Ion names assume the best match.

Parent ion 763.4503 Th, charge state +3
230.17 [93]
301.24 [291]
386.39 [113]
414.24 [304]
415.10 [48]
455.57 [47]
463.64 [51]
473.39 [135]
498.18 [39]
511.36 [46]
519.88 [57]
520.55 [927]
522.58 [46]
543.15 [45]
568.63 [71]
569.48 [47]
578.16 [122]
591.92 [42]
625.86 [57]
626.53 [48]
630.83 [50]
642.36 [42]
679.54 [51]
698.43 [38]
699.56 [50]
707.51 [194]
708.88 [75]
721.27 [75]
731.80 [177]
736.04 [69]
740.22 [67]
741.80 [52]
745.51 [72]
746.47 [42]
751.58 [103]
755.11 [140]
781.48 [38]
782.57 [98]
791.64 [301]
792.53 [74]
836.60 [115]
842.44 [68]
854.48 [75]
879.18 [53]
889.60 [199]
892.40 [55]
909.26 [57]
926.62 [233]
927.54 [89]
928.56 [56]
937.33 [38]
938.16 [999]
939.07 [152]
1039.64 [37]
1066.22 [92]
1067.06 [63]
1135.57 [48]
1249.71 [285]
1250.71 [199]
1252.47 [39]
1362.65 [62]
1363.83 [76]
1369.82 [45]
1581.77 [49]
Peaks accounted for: {"y2 +PK[TMT6plex]": 473.39, "y6": 926.62, "y7 +I": 1039.64, "y7^2": 520.55, "y8^2 +D": 578.16, "y12": 1581.77, "y12^2": 791.64, "y14^2 +PV": 889.60, "y15^2 +P": 938.16, "b1 +[TMT6plex]-A": 301.24, "b2 +L": 414.24, "b3 +P": 511.36, "b5 +PV": 707.51, "b10": 1249.71, "b11 +I": 1362.65, "y4-H2O": 698.43, "y9-H2O^2": 626.53, "y12-H2O^2": 782.57, "a2": 386.39, "a5": 679.54, "b2+i": 415.10, "y6+i": 927.54, "b10+i": 1250.71}
Peptide matches:
1. [TMT6plex]-ALPPVPSQDDIPLSRPK[TMT6plex] (0.99)
Molecular formula: C98[13C]8H176N24[15N]2O29 | Cleavages seen: 8 of 16 | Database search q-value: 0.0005 | Source protein: Transmembrane protein 237 (TMEM237, Q96Q45) | Species: Homo sapiens | Order not shown by the fragments: P4-V5, P6-D9, P12-R15, P16-K17

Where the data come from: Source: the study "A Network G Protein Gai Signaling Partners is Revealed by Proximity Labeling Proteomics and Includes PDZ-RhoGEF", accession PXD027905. Sample from Homo sapiens. Proteolytic enzyme: trypsin. Run on Orbitrap Fusion, fragmented with CID. Low-resolution MS/MS; allow 0.5 m/z on fragment masses.